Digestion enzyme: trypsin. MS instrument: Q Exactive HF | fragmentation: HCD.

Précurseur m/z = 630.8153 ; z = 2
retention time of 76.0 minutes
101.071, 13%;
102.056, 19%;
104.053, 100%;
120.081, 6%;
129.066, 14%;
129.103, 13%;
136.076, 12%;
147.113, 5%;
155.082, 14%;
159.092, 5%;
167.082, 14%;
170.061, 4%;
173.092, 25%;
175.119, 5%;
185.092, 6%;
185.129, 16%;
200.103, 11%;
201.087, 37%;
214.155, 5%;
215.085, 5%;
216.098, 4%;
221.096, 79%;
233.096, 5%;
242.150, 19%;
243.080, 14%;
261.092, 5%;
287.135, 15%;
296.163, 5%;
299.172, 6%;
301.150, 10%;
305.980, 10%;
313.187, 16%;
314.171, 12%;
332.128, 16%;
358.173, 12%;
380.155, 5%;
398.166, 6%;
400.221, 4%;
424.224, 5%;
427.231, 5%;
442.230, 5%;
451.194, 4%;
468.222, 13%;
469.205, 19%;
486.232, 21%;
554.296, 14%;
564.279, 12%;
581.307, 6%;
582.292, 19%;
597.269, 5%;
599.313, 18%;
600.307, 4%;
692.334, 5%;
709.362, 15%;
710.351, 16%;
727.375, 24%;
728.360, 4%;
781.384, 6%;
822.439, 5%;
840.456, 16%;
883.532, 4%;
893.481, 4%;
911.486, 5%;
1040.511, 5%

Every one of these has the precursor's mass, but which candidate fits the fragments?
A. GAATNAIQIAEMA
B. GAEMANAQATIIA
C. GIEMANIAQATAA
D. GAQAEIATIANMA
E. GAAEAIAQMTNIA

Answer: A
b and y ions with a match: 9 for A, 1 for B, 0 for C, 2 for D and 2 for E.

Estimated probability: 0.99
Peak identities:
mz,ion
101.07,a2
102.06,Imm-E
104.05,Imm-M
129.07,b2
155.08,internal AT-H2O
173.09,internal AT
185.13,internal AI
200.10,b3
201.09,internal AE
214.16,internal IQ-CO
216.10,internal TN
221.10,y2
233.10,internal EM-CO
242.15,internal IQ
243.08,internal EM-H2O
261.09,internal EM
287.14,internal ATN
296.16,internal IAE-H2O
299.17,internal NAI
301.15,b4
313.19,internal AIQ
314.17,internal IAE
332.13,y3-H2O
358.17,internal AATN
398.17,b5-NH3
400.22,internal TNAI
427.23,internal NAIQ
442.23,internal QIAE
468.22,b6-H2O
469.21,b6-NH3
486.23,b6
581.31,b7-H2O
582.29,b7-NH3
599.31,b7
709.36,b8-H2O
710.35,b8-NH3
727.38,b8
822.44,b9-H2O
840.46,b9
893.48,b10-H2O
911.49,b10